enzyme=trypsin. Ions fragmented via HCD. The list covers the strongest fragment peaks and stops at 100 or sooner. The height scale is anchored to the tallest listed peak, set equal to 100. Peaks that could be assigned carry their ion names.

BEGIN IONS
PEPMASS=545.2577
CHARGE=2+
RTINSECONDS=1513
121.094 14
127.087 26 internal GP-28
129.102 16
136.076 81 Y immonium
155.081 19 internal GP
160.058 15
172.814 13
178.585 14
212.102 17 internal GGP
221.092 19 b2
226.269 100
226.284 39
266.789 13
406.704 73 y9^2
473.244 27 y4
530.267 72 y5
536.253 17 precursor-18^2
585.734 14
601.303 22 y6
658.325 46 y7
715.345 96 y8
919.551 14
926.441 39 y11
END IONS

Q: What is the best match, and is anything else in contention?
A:
* YGGPGGAGPSNR (99%)